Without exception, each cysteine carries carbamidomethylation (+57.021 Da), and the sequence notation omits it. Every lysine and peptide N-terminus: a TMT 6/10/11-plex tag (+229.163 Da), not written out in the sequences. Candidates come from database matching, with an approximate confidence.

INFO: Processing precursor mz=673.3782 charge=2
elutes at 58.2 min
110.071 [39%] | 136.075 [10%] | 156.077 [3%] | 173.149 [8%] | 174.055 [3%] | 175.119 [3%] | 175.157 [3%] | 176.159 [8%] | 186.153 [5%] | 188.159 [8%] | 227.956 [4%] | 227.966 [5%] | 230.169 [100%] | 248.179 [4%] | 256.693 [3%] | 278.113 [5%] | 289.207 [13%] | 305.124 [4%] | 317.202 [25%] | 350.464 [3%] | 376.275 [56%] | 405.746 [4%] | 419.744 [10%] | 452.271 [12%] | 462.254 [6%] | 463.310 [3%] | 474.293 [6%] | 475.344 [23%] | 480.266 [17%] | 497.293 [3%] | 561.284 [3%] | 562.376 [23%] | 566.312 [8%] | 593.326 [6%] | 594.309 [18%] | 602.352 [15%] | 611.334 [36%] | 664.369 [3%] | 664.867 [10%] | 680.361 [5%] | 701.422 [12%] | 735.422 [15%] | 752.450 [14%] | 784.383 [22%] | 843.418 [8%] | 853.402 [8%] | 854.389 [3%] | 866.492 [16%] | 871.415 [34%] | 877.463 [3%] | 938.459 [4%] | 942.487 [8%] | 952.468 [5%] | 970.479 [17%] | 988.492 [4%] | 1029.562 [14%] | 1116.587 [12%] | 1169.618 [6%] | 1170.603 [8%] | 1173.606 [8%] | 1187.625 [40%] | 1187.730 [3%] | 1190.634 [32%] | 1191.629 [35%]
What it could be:
  SYNW[Trp->Kynurenin]SVK [90%]
Modifications: oxidation to kynurenine on W4 | Formula: C56[13C]8H98N12[15N]2O17 | Monoisotopic mass: 1344.7443 Da | Mass error: -1.9 ppm | Residues the ladder does not order: none
Fragment assignments: 376.28 is y1, 475.34 is y2, 562.38 is y3, 752.45 is y4, 866.49 is y5, 1029.56 is y6, 317.20 is b1, 480.27 is b2, 594.31 is b3, 784.38 is b4, 871.42 is b5, 970.48 is b6, 735.42 is y4-NH3, 462.25 is b2-H2O, 853.40 is b5-H2O, 854.39 is b5-NH3, 952.47 is b6-H2O, 289.21 is a1, 452.27 is a2, 566.31 is a3, 843.42 is a5, 942.49 is a6, 664.37 is parent-H2O++, 664.87 is parent-NH3++, 278.11 is YN internal, 305.12 is NW[Trp->Kynurenin] internal, 136.08 is immonium Y, 230.17 is intact tag

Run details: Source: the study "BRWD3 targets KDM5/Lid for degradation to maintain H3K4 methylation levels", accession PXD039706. Species of origin: Drosophila melanogaster. Recorded for this sample: material: embryos; time: 18-24 h after egg laying; extract: anti-HA immunoprecipitation; mixed conditions: BRWD3-HA IP and Oregon-R control IP, 3 replicates each. Protein digestion was performed with trypsin. Fragmentation: HCD; instrument: Orbitrap Fusion.